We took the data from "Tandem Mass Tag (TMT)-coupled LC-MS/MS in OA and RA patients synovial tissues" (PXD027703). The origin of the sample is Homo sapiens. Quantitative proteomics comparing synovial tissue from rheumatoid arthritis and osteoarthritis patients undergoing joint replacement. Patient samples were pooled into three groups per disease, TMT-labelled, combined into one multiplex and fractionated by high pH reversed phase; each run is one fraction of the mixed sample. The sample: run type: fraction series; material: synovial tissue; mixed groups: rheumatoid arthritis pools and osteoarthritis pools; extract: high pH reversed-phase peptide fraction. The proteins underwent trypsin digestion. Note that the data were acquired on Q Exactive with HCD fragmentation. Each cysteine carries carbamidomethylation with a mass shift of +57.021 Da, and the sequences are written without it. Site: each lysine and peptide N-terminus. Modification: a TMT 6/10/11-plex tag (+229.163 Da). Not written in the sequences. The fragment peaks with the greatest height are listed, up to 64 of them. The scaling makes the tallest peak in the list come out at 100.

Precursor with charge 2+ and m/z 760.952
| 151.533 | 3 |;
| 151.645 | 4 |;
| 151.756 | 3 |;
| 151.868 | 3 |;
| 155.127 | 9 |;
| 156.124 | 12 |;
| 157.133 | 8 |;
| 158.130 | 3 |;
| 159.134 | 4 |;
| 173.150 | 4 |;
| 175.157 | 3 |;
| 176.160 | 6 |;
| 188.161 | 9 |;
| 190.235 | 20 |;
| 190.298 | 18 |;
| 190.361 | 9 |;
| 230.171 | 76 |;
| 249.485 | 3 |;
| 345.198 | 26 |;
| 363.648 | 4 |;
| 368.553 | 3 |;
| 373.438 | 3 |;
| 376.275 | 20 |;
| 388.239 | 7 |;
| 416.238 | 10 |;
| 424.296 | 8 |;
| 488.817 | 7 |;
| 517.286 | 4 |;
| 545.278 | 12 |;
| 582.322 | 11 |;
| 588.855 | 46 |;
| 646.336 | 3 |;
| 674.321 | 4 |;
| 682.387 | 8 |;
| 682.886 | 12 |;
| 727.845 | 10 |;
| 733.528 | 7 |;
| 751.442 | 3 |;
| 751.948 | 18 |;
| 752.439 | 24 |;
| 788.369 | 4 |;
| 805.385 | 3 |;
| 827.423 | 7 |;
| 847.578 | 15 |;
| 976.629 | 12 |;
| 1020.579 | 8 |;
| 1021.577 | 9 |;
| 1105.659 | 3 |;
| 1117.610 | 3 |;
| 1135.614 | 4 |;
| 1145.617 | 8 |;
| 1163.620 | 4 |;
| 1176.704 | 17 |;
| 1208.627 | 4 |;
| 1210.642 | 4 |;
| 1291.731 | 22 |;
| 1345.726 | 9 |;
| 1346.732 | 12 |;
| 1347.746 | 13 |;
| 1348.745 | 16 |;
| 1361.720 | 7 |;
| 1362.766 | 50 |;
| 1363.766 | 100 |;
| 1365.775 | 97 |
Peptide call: DAEENKK
Conf.: confident
Alternatives: n/a
Modified residues: only the fixed ones; Elemental formula: C57[13C]12H116N13[15N]3O21; Theoretical neutral mass: 1519.8815 Da; Intensity explained: 36%; Bonds covered: 6 of 6; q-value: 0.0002; Source protein: Caldesmon (CALD1, Q05682); Residues: 179-185; Protein's organism: Homo sapiens
Labelled peaks:
  230.171 whole tag
  588.855 y6++
  345.198 b1
  752.439 precursor-NH3++
  376.275 y1
  751.948 precursor-H2O++
  1176.704 y6
  847.578 y3
  976.629 y4
  545.278 b3
  416.238 b2
  1145.617 b6
  733.528 y2
  388.239 a2
  488.817 y4++
  674.321 b4
  788.369 b5
  517.286 a3
  1105.659 y5